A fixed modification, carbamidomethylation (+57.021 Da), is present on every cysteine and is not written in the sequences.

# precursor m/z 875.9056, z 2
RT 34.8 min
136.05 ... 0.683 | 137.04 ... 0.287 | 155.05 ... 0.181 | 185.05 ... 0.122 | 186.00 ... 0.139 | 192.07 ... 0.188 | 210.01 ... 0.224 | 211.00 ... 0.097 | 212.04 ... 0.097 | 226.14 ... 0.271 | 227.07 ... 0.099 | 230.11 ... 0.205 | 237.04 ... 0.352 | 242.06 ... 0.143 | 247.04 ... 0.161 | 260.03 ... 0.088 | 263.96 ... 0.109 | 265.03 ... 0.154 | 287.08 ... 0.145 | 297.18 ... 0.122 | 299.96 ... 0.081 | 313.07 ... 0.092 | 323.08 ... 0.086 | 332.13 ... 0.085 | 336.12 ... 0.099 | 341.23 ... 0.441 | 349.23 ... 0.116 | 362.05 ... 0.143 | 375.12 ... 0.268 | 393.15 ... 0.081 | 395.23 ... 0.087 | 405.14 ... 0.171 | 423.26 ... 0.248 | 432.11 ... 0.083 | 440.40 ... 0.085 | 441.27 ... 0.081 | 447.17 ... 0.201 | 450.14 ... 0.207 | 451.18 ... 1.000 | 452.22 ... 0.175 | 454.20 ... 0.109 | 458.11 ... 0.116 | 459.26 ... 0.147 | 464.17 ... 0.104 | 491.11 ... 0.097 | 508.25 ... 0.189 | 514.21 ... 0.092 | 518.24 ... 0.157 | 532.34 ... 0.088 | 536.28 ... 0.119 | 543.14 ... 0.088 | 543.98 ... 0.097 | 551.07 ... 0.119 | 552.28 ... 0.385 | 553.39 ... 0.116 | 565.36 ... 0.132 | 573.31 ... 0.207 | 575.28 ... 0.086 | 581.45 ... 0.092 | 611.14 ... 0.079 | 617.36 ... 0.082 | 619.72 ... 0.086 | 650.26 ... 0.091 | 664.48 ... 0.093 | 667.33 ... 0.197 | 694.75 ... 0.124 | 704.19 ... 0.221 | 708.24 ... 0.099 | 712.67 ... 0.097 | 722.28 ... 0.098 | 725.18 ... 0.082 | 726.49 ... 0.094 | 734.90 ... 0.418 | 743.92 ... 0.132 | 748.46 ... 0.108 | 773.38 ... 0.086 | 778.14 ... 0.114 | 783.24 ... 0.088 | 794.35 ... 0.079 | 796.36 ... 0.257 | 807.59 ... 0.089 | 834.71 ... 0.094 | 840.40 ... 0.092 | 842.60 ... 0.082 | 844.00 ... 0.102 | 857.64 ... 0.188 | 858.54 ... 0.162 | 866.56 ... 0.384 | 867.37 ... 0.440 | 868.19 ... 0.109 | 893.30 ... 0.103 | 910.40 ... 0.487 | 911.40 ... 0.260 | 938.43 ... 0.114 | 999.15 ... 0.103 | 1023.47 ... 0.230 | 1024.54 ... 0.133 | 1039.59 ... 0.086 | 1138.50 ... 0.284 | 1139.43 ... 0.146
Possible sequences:
#1 YTQGYDLNEDTPQAK(+8.01): confident, 99%
Mods: a heavy SILAC label on K15
Elemental formula: C69[13C]6H111N17[15N]2O29
Error: +1.7 ppm
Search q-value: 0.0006
Protein: 25S rRNA (uridine(2634)-N(3))-methyltransferase (BMT5, P40493)
Species: Saccharomyces cerevisiae
Observed mass: 1749.797 Da
Order taken from the database: P12-Q13
Annotation: 155.05 y(1), 226.14 y(2), 237.04 a(2), 247.04 b(2)-H2O, 265.03 b(2), 375.12 b(3)-H2O, 393.15 b(3), 432.11 b(4)-H2O, 450.14 b(4), 451.18 y(4), 452.22 y(4) iso1, 552.28 y(5), 553.39 y(5) iso1, 650.26 y(6)-NH3, 667.33 y(6), 734.90 y(13)-H2O^2, 743.92 y(13)^2, 794.35 y(14)^2, 796.36 y(7), 866.56 parent-H2O^2, 910.40 y(8), 911.40 y(8) iso1, 1023.47 y(9), 1024.54 y(9) iso1, 1138.50 y(10), 1139.43 y(10) iso1

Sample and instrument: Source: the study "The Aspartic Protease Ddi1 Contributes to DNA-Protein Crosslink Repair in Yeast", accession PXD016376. The biological material was derived from Saccharomyces cerevisiae. Conditions of this sample: material: chromatin fraction. Enzymatic digestion was performed using trypsin. Instrument and fragmentation method: Orbitrap Fusion, HCD. Expect fragment mass errors of up to 0.5 m/z.